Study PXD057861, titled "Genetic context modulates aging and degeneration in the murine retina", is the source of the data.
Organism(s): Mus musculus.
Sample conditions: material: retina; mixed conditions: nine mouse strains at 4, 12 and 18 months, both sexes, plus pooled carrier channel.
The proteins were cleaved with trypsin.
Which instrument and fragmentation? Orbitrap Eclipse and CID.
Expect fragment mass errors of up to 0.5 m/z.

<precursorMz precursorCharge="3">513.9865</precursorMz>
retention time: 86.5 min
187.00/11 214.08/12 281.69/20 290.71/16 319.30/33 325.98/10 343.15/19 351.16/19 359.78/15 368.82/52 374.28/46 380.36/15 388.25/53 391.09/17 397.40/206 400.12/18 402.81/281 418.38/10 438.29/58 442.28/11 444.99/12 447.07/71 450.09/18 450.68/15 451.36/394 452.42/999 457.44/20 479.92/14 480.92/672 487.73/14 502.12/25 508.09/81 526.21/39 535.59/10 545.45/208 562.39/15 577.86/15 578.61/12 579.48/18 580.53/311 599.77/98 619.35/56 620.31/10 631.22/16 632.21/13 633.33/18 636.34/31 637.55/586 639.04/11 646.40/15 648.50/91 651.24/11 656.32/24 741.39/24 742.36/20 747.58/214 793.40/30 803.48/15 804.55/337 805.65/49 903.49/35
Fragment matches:
mz,ion
451.36,y1 +K[TMTpro]
580.53,y2 +E
637.55,y3 +G
319.30,y3²⁺
368.82,y4²⁺ +V
793.40,y5 +G
397.40,y5²⁺
447.07,y6²⁺ +V
648.50,b3 +[TMTpro]-VMI
747.58,b4 +V
374.28,b4²⁺
804.55,b5 +G
402.81,b5²⁺
903.49,b6 +V
452.42,b6²⁺
480.92,b7²⁺ +G
545.45,b8²⁺ +E
619.35,y3-H2O
508.09,precursor-H2O³⁺
620.31,y3-H2O isotope
805.65,b5 isotope
Best match: [TMTpro]-VMIVGVGEK[TMTpro] (99%)
PTMs: a TMTpro tag on the N-terminus and a TMTpro tag on K9; Backbone bonds with an ion: 6 of 8; Taxon: Mus musculus; Cleavage: one end was not made by the enzyme; Order not fixed by the main ion series: V1-I3